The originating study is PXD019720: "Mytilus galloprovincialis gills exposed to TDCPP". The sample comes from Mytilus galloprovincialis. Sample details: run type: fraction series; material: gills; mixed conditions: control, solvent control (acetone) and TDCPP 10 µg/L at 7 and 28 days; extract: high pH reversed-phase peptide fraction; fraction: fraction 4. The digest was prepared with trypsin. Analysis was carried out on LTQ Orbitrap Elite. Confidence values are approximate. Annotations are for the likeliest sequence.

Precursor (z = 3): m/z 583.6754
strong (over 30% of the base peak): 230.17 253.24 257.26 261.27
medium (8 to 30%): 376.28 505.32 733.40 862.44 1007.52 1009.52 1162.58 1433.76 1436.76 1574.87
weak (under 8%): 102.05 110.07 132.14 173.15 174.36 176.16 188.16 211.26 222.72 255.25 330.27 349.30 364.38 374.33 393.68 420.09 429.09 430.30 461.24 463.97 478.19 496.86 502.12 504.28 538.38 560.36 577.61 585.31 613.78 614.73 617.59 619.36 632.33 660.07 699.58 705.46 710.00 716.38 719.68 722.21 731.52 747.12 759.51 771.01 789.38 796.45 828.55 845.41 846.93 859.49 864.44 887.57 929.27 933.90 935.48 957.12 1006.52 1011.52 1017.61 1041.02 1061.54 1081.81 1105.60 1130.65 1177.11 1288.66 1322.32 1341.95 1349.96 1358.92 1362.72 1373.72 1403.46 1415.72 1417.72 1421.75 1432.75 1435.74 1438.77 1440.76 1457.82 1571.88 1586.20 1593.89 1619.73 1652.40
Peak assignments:
- 376.28: y1 +K(+229.16)
- 505.32: y2 +E
- 619.36: y3 +N
- 733.40: y4 +N
- 862.44: y5 +E
- 1061.54: y7 +AQ
- 1162.58: y8 +T
- 759.51: b3 +(+229.16)-K(+229.16)TA
- 887.57: b4 +Q
- 1130.65: b6 +EN
- 716.38: y4-NH3
- 845.41: y5-NH3
- 731.52: a3
- 102.05: immonium E
- 230.17: cleaved tag
Candidates:
#1 (+229.16)-K(+229.16)TAQENNEK(+229.16) (prob. 0.90)
Elemental formula: C66[13C]12H132N17[15N]3O24; Monoisotopic mass: 1748.0037 Da; Precursor mass error: +0.4 ppm; Share of listed intensity explained: 19%; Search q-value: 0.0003; Protein: Dynactin 2 (MGAL_10B003874, A0A8B6GFK9); Measured neutral mass: 1748.004 Da; Stretches of unproven order: none